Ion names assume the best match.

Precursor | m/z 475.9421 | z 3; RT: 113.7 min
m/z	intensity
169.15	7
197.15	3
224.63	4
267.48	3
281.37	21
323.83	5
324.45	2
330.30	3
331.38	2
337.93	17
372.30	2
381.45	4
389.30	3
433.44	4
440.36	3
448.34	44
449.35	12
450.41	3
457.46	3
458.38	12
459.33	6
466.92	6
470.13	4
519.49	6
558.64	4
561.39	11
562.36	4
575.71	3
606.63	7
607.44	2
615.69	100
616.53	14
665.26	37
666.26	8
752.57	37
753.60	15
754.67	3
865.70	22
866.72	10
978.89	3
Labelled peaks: 323.83 = y5-H2O^2; 470.13 = prec-H2O^3
Top hit: TRMILFKM[Oxidation]LTR
ID confidence: unlikely
Competing matches: TRM[Oxidation]ILFKMLTR (unlikely)
Precursor neutral mass: 1424.804 Da

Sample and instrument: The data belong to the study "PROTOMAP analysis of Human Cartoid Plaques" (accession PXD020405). The sample derives from Homo sapiens. The study compares the proteome of ruptured (ulcerated) regions of human carotid atherosclerotic plaques with stable plaque tissue from the same specimens, using the PROTOMAP approach. Proteins were subjected to digestion with trypsin. Fragmentation method: CID. Low-resolution MS/MS; allow 0.5 m/z on fragment masses.